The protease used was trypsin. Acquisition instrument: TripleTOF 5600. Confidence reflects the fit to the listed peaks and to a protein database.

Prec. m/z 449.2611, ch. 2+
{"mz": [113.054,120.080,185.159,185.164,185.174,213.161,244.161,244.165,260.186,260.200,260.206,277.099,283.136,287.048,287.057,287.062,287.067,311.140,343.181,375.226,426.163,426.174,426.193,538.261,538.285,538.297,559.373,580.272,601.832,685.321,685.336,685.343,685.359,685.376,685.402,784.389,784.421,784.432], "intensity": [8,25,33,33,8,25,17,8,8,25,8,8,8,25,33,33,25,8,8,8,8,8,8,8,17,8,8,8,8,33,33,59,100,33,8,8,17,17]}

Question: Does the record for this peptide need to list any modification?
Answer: The answer is no.

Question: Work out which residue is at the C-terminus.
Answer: Lysine [K].

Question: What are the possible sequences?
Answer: {"LVFYDLK": "98%"}

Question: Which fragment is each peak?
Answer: 685.359 (y5), 185.164 (a2), 120.080 (Imm-F), 213.161 (b2), 260.200 (y2), 538.285 (y4), 784.421 (y6), 343.181 (y5 2+), 375.226 (y3)

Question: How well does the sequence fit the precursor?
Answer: +7.7 ppm, based on a calculated m/z of 449.2577.

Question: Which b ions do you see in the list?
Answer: b2.